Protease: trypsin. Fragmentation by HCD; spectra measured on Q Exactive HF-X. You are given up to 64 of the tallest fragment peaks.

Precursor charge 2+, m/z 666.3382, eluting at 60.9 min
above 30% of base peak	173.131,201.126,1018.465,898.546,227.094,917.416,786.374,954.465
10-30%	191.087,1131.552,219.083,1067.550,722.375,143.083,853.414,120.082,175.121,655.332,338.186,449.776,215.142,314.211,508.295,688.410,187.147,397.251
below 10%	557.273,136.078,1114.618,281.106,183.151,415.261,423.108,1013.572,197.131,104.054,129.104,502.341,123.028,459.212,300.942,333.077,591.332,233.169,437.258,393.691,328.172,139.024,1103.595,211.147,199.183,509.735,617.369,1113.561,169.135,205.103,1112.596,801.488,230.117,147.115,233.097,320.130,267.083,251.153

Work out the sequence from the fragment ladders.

The precursor m/z of 666.3382 at charge 2+ translates to a neutral mass of 1330.662 Da.

y series, reading in from the C-terminus, initial value water plus a proton (19.018):
y1 175.121: +156.103 = R
y2 338.186: +163.065 = Y
y3 437.258: +99.072 = V
y4 508.295: +71.037 = A
y5 655.332: +147.037 = M(+15.99)
y6 786.374: +131.042 = M
y7 917.416: +131.042 = M
y8 1018.465: +101.049 = T
y9 1131.552: +113.087 = L/I
Delta (MH+ - last y): 200.12 = a mass that would fit L/I + S, or T + V

b ladder from the N-terminus, baseline proton = 1.007:
b2 201.126: +200.119 = a mass that would fit L/I + S, or T + V
b3 314.211: +113.085 = L/I
b4 415.261: +101.050 = T

From these steps alone: [200.119 Da]LTMMM(ox)AVYR. I and L are not distinguished.

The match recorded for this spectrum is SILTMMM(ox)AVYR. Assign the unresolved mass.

SI weighs 200.116, for the gap of 200.119.
The peptide's calculated mass is 1330.645 Da.

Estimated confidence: 98%
Peak identities: y1 (175.12); y2 (338.19); y3 (437.26); y4 (508.30); y5 (655.33); y5++ (328.17); y6 (786.37); y6++ (393.69); y7 (917.42); y7++ (459.21); y8 (1018.47); y8++ (509.74); y9 (1131.55); b2 (201.13); b3 (314.21); b4 (415.26); y5-CH4SO (591.33); y6-CH4SO (722.38); y7-CH4SO (853.41); y8-CH4SO (954.47); y9-CH4SO (1067.55); y9-H2O++ (557.27); b4-H2O (397.25); a2 (173.13); int(LT-CO) (187.15); int(LT-H2O) (197.13); int(TM-CO) (205.10); int(LT) (215.14); int(TM) (233.10); immonium M (104.05); immonium Y (136.08)
Probable co-eluting peptide: SMTDPIADLLTR, charge 2, m/z 666.85; its peaks: b2 (219.08); b3 (320.13); y4 (502.34); y5 (617.37); y6 (688.41); y7 (801.49); y8 (898.55); y9 (1013.57); y10 (1114.62)